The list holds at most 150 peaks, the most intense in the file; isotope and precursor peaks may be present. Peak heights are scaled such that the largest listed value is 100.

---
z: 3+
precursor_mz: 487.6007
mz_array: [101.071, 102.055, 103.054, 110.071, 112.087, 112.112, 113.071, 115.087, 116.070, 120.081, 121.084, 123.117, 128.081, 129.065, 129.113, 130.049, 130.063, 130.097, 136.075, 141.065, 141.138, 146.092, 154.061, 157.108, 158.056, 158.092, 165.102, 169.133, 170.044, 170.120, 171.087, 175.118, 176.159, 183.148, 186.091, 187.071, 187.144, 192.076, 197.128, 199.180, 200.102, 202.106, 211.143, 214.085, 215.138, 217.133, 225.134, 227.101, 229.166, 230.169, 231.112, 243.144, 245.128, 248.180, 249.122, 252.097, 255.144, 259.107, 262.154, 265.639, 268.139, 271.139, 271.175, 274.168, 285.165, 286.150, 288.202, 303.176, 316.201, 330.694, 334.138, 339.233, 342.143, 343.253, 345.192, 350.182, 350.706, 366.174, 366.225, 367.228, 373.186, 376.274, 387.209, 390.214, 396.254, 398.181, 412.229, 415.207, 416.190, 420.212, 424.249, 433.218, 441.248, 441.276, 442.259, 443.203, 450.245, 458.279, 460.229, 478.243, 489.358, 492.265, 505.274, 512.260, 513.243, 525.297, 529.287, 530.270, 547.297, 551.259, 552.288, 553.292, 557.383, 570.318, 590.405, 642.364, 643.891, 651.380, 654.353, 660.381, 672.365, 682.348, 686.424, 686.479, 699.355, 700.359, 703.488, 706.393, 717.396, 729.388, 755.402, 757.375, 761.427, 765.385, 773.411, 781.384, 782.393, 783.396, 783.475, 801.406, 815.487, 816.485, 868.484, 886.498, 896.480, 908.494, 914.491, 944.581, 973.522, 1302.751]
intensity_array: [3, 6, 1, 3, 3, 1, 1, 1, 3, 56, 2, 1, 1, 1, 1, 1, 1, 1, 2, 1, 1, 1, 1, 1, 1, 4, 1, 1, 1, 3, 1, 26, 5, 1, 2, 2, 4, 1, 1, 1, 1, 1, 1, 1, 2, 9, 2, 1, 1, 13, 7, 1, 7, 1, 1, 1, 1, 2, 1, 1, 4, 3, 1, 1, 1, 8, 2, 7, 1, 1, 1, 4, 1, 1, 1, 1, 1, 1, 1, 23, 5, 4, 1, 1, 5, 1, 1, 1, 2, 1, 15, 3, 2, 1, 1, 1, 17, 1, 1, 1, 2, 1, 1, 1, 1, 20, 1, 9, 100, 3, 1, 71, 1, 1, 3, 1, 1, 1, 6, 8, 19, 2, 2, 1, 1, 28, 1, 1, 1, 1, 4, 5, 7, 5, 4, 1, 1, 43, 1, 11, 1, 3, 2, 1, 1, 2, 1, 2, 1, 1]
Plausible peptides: {"[TMT6plex]-HGEFTLPFQR": "high, 99%"}
Modifications: a TMT 6/10/11-plex tag on the N-terminus; Chemical formula: C65[13C]4H102N17[15N]O17; Calculated monoisotopic mass: 1459.7775 Da; Error: +1.9 ppm; Cleavages seen: 9 of 9; Source protein: Elongator complex protein 1 (NEMVEDRAFT_v1g189570, A7SGD5); Protein's organism: Nematostella vectensis
Explained peaks: y4+ at 547.297; b3+ at 553.292; immonium F at 120.081; b5-H2O+ at 783.396; b4+ at 700.359; y1+ at 175.118; b1+ at 367.228; a3+ at 525.297; a4+ at 672.365; y3+ at 450.245; b2+ at 424.249; tag ion at 230.169; b5+ at 801.406; y4-NH3+ at 530.270; internal-PF-CO at 217.133; y5+ at 660.381; y2-NH3+ at 286.150; y2+ at 303.176; internal-FT-H2O at 231.112; internal-PF at 245.128; y6+ at 761.427; immonium E at 102.055; internal-PFQ at 373.186; a2+ at 396.254; a1+ at 339.233; a5+ at 773.411; y1-NH3+ at 158.092; internal-TL-CO at 187.144; y3-NH3+ at 433.218; immonium H at 110.071; immonium Q at 101.071; immonium R-NH3 at 112.087; immonium F isotope at 121.084; internal-GE at 187.071; b4-H2O+ at 682.348; y7+ at 908.494; internal-TL at 215.138; internal-FT at 249.122; internal-GEF at 334.138; y4-H2O+ at 529.287; y1-H2O+ at 157.108; b6-H2O+ at 896.480; internal-LP at 211.143; y5++ at 330.694; y2-H2O+ at 285.165; immonium R at 129.113; b6+ at 914.491; internal-TL-H2O at 197.128; a6+ at 886.498; internal-LP-CO at 183.148; y4-NH3++ at 265.639

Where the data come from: Sampled organism(s): Nematostella vectensis. Experimental condition: material: decellularized mesoglea (extracellular matrix). The protease used was trypsin. Mass spectrometer: Q Exactive.